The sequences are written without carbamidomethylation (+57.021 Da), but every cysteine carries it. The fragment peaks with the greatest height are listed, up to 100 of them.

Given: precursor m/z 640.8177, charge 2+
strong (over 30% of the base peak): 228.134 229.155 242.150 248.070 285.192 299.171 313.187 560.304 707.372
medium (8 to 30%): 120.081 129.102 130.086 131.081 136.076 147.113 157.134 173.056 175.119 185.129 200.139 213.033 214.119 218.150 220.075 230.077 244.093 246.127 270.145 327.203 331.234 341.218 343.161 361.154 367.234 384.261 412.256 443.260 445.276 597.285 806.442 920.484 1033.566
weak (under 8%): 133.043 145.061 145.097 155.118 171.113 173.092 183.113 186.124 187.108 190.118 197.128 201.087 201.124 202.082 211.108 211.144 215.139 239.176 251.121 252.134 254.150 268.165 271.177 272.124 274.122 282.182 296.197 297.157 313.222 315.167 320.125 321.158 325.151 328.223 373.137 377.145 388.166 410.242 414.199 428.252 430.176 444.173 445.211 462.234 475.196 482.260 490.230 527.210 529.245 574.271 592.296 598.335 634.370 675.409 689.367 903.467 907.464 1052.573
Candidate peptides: {"SCLNVFN[+0.9840]NLAK": 0.98}
Formula: C55H89N15O18S | Calculated monoisotopic mass: 1279.6231 Da | Precursor mass error: -1.7 ppm | Matched intensity: 40% | Bonds covered: 9 of 10 | From protein: Intermembrane lipid transfer protein VPS13C (VPS13C, Q709C8) | Organism: Homo sapiens
Assignments:
mz,ion
248.070,b2
299.171,internal NLA
707.372,y6
560.304,y5
445.276,y4
200.139,y2-H2O
920.484,y8
129.102,y1-H2O
147.113,y1
220.075,a2
1033.566,y9
218.150,y2
343.161,internal N[+0.9840]NL
806.442,y7
327.203,internal LNV
361.154,b3
130.086,y1-NH3
331.234,y3
120.081,immonium F
377.145,internal FN[+0.9840]N
475.196,b4
388.166,internal CLN
490.230,internal FN[+0.9840]NL
313.222,y3-H2O
414.199,internal N[+0.9840]NLA
574.271,b5
201.124,y2-NH3
133.043,immonium C(cam)
428.252,y4-NH3

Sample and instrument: Sample species: Homo sapiens. Recorded for this sample: clinical group: histologically normal; time: adult; material: monocytes; extract: basic reversed-phase peptide fractionation; method: basic reversed-phase fractionation, LTQ Orbitrap Elite; fraction: 12. Cleaved with trypsin. The data were collected using HCD fragmentation.